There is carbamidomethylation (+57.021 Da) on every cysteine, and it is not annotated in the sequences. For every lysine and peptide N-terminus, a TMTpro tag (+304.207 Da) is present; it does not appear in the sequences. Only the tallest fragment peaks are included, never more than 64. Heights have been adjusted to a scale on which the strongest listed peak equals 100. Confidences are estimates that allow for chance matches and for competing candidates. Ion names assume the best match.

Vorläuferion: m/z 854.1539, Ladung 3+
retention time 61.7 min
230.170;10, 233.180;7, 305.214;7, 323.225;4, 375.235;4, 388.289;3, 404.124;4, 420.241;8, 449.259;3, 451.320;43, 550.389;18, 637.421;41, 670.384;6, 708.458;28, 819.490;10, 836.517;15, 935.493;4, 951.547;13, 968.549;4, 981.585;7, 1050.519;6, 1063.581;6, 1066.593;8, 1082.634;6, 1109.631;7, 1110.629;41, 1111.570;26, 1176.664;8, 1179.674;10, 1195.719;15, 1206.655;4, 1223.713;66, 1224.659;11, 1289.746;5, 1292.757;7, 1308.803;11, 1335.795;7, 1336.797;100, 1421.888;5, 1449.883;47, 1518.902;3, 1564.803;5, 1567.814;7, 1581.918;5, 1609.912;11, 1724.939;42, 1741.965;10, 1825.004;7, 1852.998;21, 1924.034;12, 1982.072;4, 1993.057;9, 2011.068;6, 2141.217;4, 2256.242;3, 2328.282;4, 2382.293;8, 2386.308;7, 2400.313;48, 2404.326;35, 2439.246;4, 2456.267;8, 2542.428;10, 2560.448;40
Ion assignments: y1 +K at 451.320, y2 +V at 550.389, y3 +S at 637.421, y4 +A at 708.458, y5 +Q at 836.517, y6 +D at 951.547, y7 +C at 1111.570, y8 +I at 1224.659, y13 at 2141.217, b1 +D at 420.241, b3 +KE at 981.585, b4 +E at 1110.629, b5 +I at 1223.713, b6 +L at 1336.797, b7 +I at 1449.883, b8 +C at 1609.912, b9 +D at 1724.939, b10 +Q at 1852.998, b11 +A at 1924.034, b12 +S at 2011.068, y5-NH3 at 819.490, y8-H2O at 1206.655, b12-H2O at 1993.057, a4 at 1082.634, a5 at 1195.719, a6 at 1308.803, a7 at 1421.888, a8 at 1581.918, a10 at 1825.004, precursor at 2560.448, internal-CDQ at 404.124, tag ion at 305.214
Possible sequences:
  DKEEILICDQASVK (high)
Elemental formula: C93[13C]21H193N21[15N]6O35S; Error: -0.0 ppm; Share of listed intensity explained: 72%; Cleavages seen: 12 of 13; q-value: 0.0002; Species: Rattus norvegicus; Measured neutral mass: 2559.440 Da

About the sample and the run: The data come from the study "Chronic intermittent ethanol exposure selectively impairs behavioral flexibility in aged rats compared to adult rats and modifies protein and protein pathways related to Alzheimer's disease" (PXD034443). Sampled organism(s): Rattus norvegicus. Experimental condition: material: hippocampus; time: aged (70 weeks old at start); tmt mix: ethanol gavage and water gavage rats; fraction: 22. Protein cleavage by trypsin. The experiment used Q Exactive HF as its mass spectrometer.